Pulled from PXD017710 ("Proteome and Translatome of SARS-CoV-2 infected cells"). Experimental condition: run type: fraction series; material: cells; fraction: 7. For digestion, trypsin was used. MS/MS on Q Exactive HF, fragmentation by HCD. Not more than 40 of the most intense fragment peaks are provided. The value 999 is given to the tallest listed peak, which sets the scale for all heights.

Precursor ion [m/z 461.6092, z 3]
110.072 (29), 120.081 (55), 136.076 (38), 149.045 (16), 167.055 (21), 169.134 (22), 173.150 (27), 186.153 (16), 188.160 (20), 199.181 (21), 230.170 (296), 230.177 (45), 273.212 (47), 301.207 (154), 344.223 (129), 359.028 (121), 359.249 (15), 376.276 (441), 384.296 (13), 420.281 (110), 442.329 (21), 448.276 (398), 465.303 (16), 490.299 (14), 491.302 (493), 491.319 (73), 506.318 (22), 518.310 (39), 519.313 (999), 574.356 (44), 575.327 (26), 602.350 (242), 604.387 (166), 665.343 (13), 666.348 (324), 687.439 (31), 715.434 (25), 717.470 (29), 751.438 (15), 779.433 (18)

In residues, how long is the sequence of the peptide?
The peptide is 8 residues long.

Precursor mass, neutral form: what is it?
Neutral mass: 1381.806 Da; formula: (m/z − 1.00728) × 3.

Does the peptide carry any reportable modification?
Yes; a TMT 6/10/11-plex tag on the N-terminus, oxidation on M4 and a TMT 6/10/11-plex tag on K8.

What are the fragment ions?
120.081 = imm F | 230.170 = tag ion | 273.212 = a1 | 301.207 = b1 | 359.249 = y1-NH3 | 376.276 = y1 | 420.281 = a2 | 448.276 = b2 | 491.302 = y2 | 491.319 = a3 | 519.313 = b3 | 602.350 = b4-CH4SO | 604.387 = y3 | 666.348 = b4 | 715.434 = b5-CH4SO | 717.470 = y4 | 751.438 = a5 | 779.433 = b5

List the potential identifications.
(tmt)-AFAM(ox)IIDK(tmt) - almost certain